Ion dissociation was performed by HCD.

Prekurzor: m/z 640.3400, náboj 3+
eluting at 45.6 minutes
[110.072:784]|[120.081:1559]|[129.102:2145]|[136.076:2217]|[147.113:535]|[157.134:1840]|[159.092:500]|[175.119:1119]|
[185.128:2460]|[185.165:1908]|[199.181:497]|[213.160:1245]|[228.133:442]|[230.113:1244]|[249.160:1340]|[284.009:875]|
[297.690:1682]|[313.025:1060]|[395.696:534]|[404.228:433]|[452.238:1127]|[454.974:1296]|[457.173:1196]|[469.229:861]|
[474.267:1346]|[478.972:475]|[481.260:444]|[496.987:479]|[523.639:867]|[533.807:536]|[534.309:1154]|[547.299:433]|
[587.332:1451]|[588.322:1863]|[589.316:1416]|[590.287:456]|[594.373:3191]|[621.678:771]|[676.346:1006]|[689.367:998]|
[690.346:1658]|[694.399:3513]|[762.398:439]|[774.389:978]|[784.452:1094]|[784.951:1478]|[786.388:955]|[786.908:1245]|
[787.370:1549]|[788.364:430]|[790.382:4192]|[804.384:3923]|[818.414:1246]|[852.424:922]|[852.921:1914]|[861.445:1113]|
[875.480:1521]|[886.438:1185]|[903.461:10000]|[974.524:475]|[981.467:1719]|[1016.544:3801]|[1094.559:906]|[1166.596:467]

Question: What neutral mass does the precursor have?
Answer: From (m/z − 1.00728) × 3 we get 1917.998 Da.

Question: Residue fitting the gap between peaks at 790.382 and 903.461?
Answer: Between the peaks lies a gap of 113.079, matching leucine or isoleucine (L/I), for which the residue mass is 113.084.

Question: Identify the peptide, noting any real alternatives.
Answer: {"RYINENLIVNTDELGR": "99%"}

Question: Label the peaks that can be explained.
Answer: imm. Y at 136.076, y1 at 175.119, b6++ at 395.696, b7++ at 452.238, y4 at 474.267, b4 at 547.299, b5 at 676.346, y6 at 690.346, b6 at 790.382, y7 at 804.384, b7-NH3 at 886.438, b7 at 903.461, b8 at 1016.544

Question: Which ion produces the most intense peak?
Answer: The annotation at m/z 903.461 is b7, which stands for the first 7 residues (RYINENL), charge 1+.

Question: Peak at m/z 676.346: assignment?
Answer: m/z 676.346 is assigned as b5, that is, the first 5 residues (RYINE), charge 1+.

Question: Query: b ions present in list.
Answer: b4, b5, b6, b7 and b8.